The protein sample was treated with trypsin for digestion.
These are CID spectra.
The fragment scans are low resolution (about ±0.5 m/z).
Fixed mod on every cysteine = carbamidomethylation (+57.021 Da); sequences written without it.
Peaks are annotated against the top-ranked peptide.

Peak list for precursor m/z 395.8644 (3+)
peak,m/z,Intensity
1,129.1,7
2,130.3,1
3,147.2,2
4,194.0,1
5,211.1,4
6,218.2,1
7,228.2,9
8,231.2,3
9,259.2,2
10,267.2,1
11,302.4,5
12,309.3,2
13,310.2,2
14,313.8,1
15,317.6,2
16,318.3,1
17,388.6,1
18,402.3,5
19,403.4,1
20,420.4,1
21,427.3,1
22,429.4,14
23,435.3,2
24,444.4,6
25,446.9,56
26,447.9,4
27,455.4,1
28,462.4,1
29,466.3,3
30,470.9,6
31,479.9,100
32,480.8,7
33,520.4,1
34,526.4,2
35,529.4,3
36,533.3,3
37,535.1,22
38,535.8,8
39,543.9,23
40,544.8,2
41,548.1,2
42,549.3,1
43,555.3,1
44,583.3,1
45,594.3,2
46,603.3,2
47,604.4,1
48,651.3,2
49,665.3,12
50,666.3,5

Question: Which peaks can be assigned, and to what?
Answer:
147.2,y1
466.3,y4
603.3,y5
302.4,y5++
444.4,y7++
479.9,y8++
543.9,y9++
228.2,b2
446.9,b8++
129.1,y1-H2O
535.1,y9-H2O++
211.1,b2-NH3
429.4,b4-NH3
604.4,y5 13C

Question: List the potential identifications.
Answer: VQAFHHGDFK
Reliability: 0.99

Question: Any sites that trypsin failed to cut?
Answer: No.